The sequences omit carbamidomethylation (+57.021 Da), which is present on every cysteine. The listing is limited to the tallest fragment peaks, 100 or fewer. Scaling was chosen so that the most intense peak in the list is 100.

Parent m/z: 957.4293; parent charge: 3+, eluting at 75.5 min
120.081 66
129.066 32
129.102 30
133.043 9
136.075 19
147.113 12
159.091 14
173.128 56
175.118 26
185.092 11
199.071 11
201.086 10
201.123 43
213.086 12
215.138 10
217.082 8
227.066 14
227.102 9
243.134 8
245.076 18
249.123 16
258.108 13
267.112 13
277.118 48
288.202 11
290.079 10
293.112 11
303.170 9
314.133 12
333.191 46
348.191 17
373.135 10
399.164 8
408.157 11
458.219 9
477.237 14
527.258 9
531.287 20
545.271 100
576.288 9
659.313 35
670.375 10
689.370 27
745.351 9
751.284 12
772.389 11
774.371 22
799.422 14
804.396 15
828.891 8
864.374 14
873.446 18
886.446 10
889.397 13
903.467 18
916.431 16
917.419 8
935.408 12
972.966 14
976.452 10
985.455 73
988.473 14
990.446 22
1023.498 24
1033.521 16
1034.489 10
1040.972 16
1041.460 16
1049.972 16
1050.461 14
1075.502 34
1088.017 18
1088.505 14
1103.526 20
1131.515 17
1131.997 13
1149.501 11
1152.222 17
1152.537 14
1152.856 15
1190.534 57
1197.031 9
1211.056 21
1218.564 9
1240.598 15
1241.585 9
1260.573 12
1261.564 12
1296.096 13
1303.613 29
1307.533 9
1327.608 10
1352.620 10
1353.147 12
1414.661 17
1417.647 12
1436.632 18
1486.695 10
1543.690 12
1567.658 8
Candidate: VKAEELESFCEGGMLDSDTLNPDWK (50%); else SIFEMYEPSELESSHLTDQDNEIR as its M+1 isotope (45%)
Peak assignments for the first candidate:
147.11  y1
333.19  y2
545.27  y4
659.31  y5
772.39  y6
873.45  y7
988.47  y8
1075.50  y9
1190.53  y10
1303.61  y11
670.38  b6
799.42  b7
886.45  b8
1033.52  b9
1436.63  b13
1567.66  b14
129.10  y1-H2O
527.26  y4-H2O
1417.65  y12-NH3
889.40  b16-H2O(2+)
399.16  int PDW
477.24  int LESF
120.08  immonium F
133.04  immonium C(cam)
159.09  immonium W

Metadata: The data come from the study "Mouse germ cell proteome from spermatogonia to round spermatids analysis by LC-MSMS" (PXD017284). Derived from Mus musculus. Recorded for this sample: material: male germ cells; time: round spermatids; fraction: fraction 1. Proteins were cut into peptides with trypsin. MS instrument: Q Exactive HF | fragmentation: HCD.